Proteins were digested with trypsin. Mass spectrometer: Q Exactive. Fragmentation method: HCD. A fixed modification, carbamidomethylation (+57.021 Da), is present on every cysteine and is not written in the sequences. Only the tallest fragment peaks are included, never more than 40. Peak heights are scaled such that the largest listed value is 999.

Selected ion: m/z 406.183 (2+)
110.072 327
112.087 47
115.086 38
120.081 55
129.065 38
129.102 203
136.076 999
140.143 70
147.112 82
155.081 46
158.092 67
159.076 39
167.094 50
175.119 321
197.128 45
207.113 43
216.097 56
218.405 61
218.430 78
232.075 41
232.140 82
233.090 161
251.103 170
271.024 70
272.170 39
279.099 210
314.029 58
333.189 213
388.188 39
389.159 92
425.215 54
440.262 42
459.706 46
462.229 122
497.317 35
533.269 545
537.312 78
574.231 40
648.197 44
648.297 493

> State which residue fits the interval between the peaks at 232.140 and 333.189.
The peaks are 101.049 apart, matching threonine (T) with residue mass 101.048.

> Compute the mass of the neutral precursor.
Evaluating 2 × (m/z − 1.00728) gives 810.351 Da.

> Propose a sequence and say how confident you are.
YDAETGR 0.99

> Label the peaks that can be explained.
112.09 = imm(R-NH3) | 136.08 = imm(Y) | 158.09 = y1-NH3 | 159.08 = int. TG | 175.12 = y1 | 232.14 = y2 | 251.10 = a2 | 279.10 = b2 | 333.19 = y3 | 462.23 = y4 | 533.27 = y5 | 648.30 = y6

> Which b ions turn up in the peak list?
b2.

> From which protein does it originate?
Insulin receptor substrate 4 (IRS4, O14654), residues 1038 to 1044.

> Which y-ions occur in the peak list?
y1, y2, y3, y4, y5 and y6.